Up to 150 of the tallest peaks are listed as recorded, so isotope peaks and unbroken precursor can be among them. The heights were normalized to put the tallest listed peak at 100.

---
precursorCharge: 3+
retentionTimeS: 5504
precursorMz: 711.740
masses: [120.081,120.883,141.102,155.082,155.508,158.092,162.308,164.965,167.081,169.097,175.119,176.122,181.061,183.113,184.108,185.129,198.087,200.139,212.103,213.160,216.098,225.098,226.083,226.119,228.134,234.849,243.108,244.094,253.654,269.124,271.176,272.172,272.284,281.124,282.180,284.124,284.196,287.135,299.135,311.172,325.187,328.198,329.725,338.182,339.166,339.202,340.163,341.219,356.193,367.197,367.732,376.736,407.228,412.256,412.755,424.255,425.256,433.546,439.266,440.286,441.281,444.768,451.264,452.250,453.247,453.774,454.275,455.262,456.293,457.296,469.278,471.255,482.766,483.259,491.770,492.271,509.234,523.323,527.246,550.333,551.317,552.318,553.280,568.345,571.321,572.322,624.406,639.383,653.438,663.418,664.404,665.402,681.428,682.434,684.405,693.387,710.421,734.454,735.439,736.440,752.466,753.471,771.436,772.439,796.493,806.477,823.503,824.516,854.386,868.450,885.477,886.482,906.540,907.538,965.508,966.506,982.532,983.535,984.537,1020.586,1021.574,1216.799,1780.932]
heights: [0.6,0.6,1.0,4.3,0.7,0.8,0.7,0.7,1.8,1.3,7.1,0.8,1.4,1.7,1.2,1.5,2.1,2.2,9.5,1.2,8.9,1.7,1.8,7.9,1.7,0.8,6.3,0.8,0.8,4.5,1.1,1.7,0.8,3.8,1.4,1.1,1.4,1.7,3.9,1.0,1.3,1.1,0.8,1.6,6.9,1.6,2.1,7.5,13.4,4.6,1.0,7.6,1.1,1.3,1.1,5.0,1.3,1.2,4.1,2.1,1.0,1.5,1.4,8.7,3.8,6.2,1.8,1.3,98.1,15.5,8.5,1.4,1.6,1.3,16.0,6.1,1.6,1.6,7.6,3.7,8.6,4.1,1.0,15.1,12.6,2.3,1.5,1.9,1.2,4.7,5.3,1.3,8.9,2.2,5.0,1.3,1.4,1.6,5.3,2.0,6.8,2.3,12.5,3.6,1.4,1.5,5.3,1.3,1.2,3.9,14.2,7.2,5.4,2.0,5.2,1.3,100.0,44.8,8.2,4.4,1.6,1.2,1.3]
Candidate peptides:
1. QNLIVIAATNIPNSIDPALR 0.99
PTMs: none
Formula: C94H161N27O29
Calculated mass: 2132.1954 Da
Share of listed intensity explained: 87%
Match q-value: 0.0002
Organism: Candidatus Thiodictyon
Measured neutral mass: 2132.198 Da
Order not shown by the fragments: Q1-N2, T9-I11, P17-L19
Peak identities:
175.119: y1 +R
456.293: y4 +PAL
571.321: y5 +D
684.405: y6 +I
771.436: y7 +S
885.477: y8 +N
982.532: y9 +P
491.770: y9 2+
243.108: b2 +QN
356.193: b3 +L
469.278: b4 +I
568.345: b5 +V
681.428: b6 +I
752.466: b7 +A
823.503: b8 +A
158.092: y1-NH3
271.176: y2-NH3
439.266: y4-NH3
868.450: y8-NH3
965.508: y9-NH3
482.766: y9-H2O 2+
483.259: y9-NH3 2+
225.098: b2-H2O
226.083: b2-NH3
338.182: b3-H2O
339.166: b3-NH3
451.264: b4-H2O
452.250: b4-NH3
550.333: b5-H2O
551.317: b5-NH3
663.418: b6-H2O
664.404: b6-NH3
734.454: b7-H2O
735.439: b7-NH3
806.477: b8-NH3
906.540: b9-H2O
1020.586: b10-H2O
1021.574: b10-NH3
328.198: a3
441.281: a4
653.438: a6
141.102: internal PA-CO
169.097: internal PA
184.108: internal PN-CO
185.129: internal IA
198.087: internal TN-H2O
200.139: internal NL-CO
212.103: internal PN
213.160: internal IV
216.098: internal TN
228.134: internal NL
269.124: internal ATN-H2O
281.124: internal PNS-H2O
282.180: internal PAL
284.124: internal DPA
284.196: internal VIA
287.135: internal ATN
299.135: internal PNS
325.187: internal NIP
341.219: internal NLI
440.286: internal NLIV
527.246: internal PNSID
176.122: y1 isotope
457.296: y4 isotope
492.271: y9 2+ isotope
552.318: b5-NH3 isotope
572.322: y5 isotope
665.402: b6-NH3 isotope
682.434: b6 isotope
736.440: b7-NH3 isotope
753.471: b7 isotope
772.439: y7 isotope
886.482: y8 isotope
907.538: b9-H2O isotope
966.506: y9-NH3 isotope
983.535: y9 isotope
984.537: y9 2nd isotope

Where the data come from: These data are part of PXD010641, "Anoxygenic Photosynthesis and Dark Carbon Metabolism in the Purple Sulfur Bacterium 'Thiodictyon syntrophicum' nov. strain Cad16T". Species sampled: Candidatus Thiodictyon syntrophicum str. Cad16. Purple sulfur bacterium str. Cad16T cultures were incubated in dialysis bags in the Lake Cadagno chemocline for three months. Samples were taken during day (light) and night (dark) to compare the proteome by label-free quantitative proteomics. The sample: strain: Cad16T; genome: GCA_002813775.1; material: cells from in situ dialysis bag culture; medium: autotrophic Pfennig's medium II; setting: Lake Cadagno chemocline, in situ. The proteins were cleaved with trypsin. Fragmentation: HCD; instrument: Q Exactive.